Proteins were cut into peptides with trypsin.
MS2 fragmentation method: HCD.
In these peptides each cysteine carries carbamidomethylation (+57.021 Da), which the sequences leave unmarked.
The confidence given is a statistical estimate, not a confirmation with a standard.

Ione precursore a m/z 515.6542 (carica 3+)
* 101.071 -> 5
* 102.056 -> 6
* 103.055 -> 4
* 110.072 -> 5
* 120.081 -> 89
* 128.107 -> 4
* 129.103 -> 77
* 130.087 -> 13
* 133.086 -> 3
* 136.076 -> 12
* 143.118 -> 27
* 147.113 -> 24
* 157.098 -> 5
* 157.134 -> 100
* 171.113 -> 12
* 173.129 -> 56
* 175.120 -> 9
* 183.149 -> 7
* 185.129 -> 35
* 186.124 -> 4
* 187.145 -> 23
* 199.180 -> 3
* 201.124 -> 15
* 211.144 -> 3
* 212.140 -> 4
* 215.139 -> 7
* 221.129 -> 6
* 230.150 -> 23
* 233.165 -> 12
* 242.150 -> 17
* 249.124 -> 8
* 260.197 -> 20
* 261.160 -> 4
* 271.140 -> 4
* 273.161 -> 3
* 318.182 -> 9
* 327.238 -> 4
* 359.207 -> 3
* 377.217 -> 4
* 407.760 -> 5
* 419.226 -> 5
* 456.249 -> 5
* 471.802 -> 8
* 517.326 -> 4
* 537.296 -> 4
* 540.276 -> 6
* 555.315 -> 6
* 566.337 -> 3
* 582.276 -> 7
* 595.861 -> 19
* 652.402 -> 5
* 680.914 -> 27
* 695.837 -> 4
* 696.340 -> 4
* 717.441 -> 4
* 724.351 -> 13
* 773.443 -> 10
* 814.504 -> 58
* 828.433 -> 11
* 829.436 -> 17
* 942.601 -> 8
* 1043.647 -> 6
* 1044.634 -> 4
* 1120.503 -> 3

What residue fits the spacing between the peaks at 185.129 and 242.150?
Taking the difference yields 57.021, in agreement with glycine (G), residue mass 57.021.

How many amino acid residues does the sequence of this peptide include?
15 residues long.

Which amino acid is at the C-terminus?
Lysine (K)

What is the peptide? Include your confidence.
* ALGIFTKPSLSAVLK [near certain]

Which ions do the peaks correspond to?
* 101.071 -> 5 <unknown>
* 102.056 -> 6 <unknown>
* 103.055 -> 4 <unknown>
* 110.072 -> 5 <unknown>
* 120.081 -> 89 <imm F>
* 128.107 -> 4 <unknown>
* 129.103 -> 77 <y1-H2O>
* 130.087 -> 13 <y1-NH3>
* 133.086 -> 3 <unknown>
* 136.076 -> 12 <unknown>
* 143.118 -> 27 <int(LG-CO)>
* 147.113 -> 24 <y1>
* 157.098 -> 5 <unknown>
* 157.134 -> 100 <a2>
* 171.113 -> 12 <int(LG)>
* 173.129 -> 56 <int(SL-CO)>
* 175.120 -> 9 <unknown>
* 183.149 -> 7 <unknown>
* 185.129 -> 35 <b2>
* 186.124 -> 4 <unknown>
* 187.145 -> 23 <unknown>
* 199.180 -> 3 <unknown>
* 201.124 -> 15 <int(SL)>
* 211.144 -> 3 <unknown>
* 212.140 -> 4 <int(TK-H2O)>
* 215.139 -> 7 <unknown>
* 221.129 -> 6 <int(FT-CO)>
* 230.150 -> 23 <int(TK)>
* 233.165 -> 12 <int(IF-CO)>
* 242.150 -> 17 <b3>
* 249.124 -> 8 <int(FT)>
* 260.197 -> 20 <y2>
* 261.160 -> 4 <int(IF)>
* 271.140 -> 4 <unknown>
* 273.161 -> 3 <unknown>
* 318.182 -> 9 <int(GIF)>
* 327.238 -> 4 <unknown>
* 359.207 -> 3 <int(FTK-H2O)>
* 377.217 -> 4 <int(FTK)>
* 407.760 -> 5 <y8 2+>
* 419.226 -> 5 <unknown>
* 456.249 -> 5 <int(PSLSA)>
* 471.802 -> 8 <y9 2+>
* 517.326 -> 4 <unknown>
* 537.296 -> 4 <unknown>
* 540.276 -> 6 <unknown>
* 555.315 -> 6 <int(PSLSAV)>
* 566.337 -> 3 <unknown>
* 582.276 -> 7 <unknown>
* 595.861 -> 19 <y11 2+>
* 652.402 -> 5 <y12 2+>
* 680.914 -> 27 <y13 2+>
* 695.837 -> 4 <unknown>
* 696.340 -> 4 <unknown>
* 717.441 -> 4 <unknown>
* 724.351 -> 13 <unknown>
* 773.443 -> 10 <unknown>
* 814.504 -> 58 <y8>
* 828.433 -> 11 <unknown>
* 829.436 -> 17 <unknown>
* 942.601 -> 8 <y9>
* 1043.647 -> 6 <y10>
* 1044.634 -> 4 <unknown>
* 1120.503 -> 3 <unknown>

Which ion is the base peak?
The ion at m/z 157.134 is a2, corresponding to the first 2 residues (AL), charge 1+, minus CO.

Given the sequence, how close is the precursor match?
Error in ppm: +4.5 (calculated m/z 515.6519).